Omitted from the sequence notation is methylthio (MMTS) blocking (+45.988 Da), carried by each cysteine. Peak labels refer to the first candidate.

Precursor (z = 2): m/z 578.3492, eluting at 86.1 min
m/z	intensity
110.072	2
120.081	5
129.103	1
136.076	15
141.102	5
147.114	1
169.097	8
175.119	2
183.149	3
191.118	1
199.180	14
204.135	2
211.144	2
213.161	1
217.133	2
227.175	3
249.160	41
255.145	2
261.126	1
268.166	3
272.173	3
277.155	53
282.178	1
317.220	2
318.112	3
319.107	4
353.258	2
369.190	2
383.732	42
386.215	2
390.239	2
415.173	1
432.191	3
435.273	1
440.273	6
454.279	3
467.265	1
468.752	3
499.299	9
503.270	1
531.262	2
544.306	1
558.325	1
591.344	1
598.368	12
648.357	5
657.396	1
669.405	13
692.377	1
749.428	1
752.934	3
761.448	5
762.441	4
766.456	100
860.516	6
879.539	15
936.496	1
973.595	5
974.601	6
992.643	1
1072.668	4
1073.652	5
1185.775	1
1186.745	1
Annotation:
* 175.119 = y1+ +R
* 272.173 = y2+ +P
* 386.215 = y3+ +N
* 499.299 = y4+ +L
* 598.368 = y5+ +V
* 669.405 = y6+ +A
* 766.456 = y7+ +P
* 383.732 = y7++
* 879.539 = y8+ +L
* 440.273 = y8++
* 277.155 = b2+ +YL
* 390.239 = b3+ +L
* 558.325 = b5+ +PA
* 657.396 = b6+ +V
* 255.145 = y2-NH3+
* 369.190 = y3-NH3+
* 749.428 = y7-NH3+
* 249.160 = a2+
* 141.102 = int(PA-CO)
* 169.097 = int(PA)
* 183.149 = int(LP-CO)
* 211.144 = int(LP)
* 213.161 = int(VL)
* 268.166 = int(PAV)
* 136.076 = imm. Y
ID: YLLPAVLNPR [high, 99%]
Modified residues: none
Precursor mass error: +2.3 ppm
Explained intensity: 75%
Precursor neutral mass: 1154.684 Da
Residues the ladder does not order: Y1-L2
Likely co-fragmented peptide: LLGNM(ox)IVIVLGHHLGK (3+), giving y1+ 147.114, y2+ 204.135, b2+ 227.175, y3+ 317.220, y4+ 454.279, y6+ 648.357, y9+ 973.595, y10+ 1072.668

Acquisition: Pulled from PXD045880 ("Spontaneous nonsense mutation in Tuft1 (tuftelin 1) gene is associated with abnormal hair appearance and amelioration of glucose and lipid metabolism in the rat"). Taxon: Rattus norvegicus. The sample: strain: BXH6 recombinant inbred; material: liver; genotype: wild type. Digestion: trypsin. Instrument and fragmentation method: Orbitrap Exploris 480, HCD.